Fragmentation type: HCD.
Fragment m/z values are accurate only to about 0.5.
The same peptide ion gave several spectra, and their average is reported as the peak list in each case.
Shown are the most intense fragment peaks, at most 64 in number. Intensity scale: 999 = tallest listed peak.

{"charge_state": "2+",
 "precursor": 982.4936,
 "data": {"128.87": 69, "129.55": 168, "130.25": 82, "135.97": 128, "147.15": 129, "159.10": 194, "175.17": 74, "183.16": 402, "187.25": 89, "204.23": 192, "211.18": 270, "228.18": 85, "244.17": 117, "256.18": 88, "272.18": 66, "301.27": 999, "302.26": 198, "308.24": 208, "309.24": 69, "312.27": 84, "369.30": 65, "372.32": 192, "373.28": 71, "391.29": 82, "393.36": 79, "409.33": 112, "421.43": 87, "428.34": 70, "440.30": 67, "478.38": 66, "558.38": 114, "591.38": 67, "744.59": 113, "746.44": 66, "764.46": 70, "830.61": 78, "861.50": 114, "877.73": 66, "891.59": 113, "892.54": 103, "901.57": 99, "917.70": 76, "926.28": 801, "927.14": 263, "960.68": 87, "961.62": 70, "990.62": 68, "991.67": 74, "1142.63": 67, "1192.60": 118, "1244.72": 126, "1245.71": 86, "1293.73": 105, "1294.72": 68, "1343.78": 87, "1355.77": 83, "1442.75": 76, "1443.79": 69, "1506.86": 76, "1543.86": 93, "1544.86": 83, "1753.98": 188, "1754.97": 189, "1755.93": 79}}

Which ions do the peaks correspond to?
y1-17: 130.25
y1: 147.15
imm. W: 159.10
a2: 183.16
y2-17: 187.25
y2: 204.23
b2: 211.18
y3: 301.27
b3: 308.24
y4: 372.32
a4: 393.36
b4: 421.43
y5: 558.38
b6-18: 591.38
a7 or y7: 744.59
y16(2+): 877.73
y8: 891.59
y17(2+): 926.28
y9: 990.62
y11: 1192.60
y12: 1355.77
y13: 1442.75
y13 13C: 1443.79
y14: 1543.86
y14 13C: 1544.86
y16: 1753.98
y16 13C: 1754.97

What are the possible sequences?
LPPLTSYSDVFGEWAPGK
Certainty: almost certain

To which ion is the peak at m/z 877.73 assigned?
The ion y16(2+) gives the peak at m/z 877.73; it corresponds to the last 16 residues (PLTSYSDVFGEWAPGK), charge 2+.

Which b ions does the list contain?
b2, b3 and b4.

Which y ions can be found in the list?
y1, y2, y3, y4, y5, y8, y9, y11, y12, y13, y14, y16 and y17.

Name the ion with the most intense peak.
You are looking at y3 at m/z 301.27, which corresponds to the last 3 residues (PGK), charge 1+.